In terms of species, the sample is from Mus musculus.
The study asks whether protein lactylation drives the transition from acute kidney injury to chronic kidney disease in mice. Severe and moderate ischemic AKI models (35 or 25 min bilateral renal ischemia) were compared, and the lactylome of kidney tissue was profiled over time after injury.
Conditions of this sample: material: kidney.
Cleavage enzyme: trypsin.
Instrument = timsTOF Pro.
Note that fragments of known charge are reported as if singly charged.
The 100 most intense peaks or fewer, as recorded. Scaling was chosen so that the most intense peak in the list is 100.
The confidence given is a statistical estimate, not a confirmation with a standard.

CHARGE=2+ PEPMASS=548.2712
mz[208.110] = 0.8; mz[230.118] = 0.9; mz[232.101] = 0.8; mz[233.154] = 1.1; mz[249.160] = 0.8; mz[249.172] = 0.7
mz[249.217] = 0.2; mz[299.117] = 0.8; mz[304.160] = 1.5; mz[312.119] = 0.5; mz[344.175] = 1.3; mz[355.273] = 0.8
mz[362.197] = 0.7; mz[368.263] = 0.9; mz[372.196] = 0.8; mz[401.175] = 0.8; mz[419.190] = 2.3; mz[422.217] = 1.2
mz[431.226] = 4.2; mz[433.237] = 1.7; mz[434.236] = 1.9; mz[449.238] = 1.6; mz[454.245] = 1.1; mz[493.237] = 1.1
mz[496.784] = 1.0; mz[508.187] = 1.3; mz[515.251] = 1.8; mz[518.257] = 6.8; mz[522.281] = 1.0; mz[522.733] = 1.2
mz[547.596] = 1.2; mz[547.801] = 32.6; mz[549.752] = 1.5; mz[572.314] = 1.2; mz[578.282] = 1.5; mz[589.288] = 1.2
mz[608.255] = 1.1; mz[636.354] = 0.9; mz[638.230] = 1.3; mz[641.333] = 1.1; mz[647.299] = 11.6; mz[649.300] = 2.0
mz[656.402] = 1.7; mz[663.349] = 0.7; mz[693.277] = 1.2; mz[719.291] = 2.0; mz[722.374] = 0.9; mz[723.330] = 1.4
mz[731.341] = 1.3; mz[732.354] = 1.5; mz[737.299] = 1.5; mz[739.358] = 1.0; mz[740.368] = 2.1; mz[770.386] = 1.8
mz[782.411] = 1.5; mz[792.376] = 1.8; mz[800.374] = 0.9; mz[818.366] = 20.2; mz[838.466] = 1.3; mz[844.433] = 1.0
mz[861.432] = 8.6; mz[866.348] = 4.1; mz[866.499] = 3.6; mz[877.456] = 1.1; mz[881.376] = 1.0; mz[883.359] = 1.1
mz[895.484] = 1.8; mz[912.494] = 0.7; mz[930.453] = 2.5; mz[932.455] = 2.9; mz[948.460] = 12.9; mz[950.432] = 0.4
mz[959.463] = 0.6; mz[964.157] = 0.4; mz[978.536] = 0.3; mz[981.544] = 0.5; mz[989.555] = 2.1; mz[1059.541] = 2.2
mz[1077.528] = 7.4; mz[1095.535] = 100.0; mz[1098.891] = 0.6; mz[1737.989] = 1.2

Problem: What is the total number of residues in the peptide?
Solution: Residue count: 8.

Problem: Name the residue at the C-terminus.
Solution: That is arginine (R).

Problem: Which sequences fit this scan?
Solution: FSK[+86.0368]EVDER
How sure: highly likely, 90%

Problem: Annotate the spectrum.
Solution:
mz,ion
304.160,y2
419.190,y3
518.257,y4
647.299,y5
861.432,y6
431.226,y6++
948.460,y7
449.238,b3
578.282,b4
792.376,b6
401.175,y3-H2O
422.217,y6-H2O++
930.453,y7-H2O
1095.535,prec

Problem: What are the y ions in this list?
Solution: y2, y3, y4, y5, y6 and y7.

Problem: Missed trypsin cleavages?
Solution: The peptide contains none.